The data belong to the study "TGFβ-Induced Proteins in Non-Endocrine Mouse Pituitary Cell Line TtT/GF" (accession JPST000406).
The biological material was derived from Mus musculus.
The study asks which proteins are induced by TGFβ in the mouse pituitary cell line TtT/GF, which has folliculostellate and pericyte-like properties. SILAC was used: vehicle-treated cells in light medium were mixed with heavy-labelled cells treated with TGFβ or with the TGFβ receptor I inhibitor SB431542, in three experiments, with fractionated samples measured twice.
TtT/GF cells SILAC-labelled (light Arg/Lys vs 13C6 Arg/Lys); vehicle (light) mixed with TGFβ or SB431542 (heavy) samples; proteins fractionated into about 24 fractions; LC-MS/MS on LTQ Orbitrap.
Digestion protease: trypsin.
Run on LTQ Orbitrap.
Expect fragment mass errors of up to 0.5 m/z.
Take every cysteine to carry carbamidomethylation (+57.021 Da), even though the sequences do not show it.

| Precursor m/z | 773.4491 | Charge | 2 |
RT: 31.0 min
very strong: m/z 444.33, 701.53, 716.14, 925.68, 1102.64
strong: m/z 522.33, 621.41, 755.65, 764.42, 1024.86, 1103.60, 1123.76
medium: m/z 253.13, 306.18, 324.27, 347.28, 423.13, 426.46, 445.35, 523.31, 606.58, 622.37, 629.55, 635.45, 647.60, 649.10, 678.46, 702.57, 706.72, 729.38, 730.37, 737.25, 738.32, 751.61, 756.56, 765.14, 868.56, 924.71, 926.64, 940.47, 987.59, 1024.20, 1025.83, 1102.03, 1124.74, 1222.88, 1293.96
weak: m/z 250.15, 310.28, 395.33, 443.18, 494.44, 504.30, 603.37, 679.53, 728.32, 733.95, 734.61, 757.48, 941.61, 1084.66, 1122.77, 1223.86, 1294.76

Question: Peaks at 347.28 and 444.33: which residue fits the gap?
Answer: gap=97.05; residue=proline (P); residue mass=97.05

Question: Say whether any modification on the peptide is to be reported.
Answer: Yes, record a heavy SILAC label on R10 and a heavy SILAC label on K14.

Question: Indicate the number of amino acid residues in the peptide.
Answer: Its length is 14 residues.

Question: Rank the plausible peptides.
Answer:
- DHAVVVGVYR[Label:13C(6)]PPPK[Label:13C(6)] [99%]

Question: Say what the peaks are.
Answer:
y2 250.15
b2 253.13
b3-H2O 306.18
b3 324.27
y3 347.28
a4 395.33
b4 423.13
y4 444.33
y4 13C 445.35
a5 494.44
b5-H2O 504.30
b5 522.33
b5 13C 523.31
b6-H2O 603.37
y5 606.58
b6 621.41
b6 13C 622.37
y12++ 647.60
b7 678.46
b7 13C 679.53
y13++ 716.14
y6-H2O 751.61
p-H2O++ 764.42
y7 868.56
y8 925.68
y8 13C 926.64
b9 940.47
b9 13C 941.61
y9 1024.86
y9 13C 1025.83
b10-H2O 1084.66
b10 1102.64
b10 13C 1103.60
y10 1123.76
y10 13C 1124.74
y11 1222.88
y11 13C 1223.86
y12 1293.96
y12 13C 1294.76

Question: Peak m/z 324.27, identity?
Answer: The signal at m/z 324.27 is annotated b3: the first 3 residues (DHA), charge 1+.

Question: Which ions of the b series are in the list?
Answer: b2, b3, b4, b5, b6, b7, b9 and b10.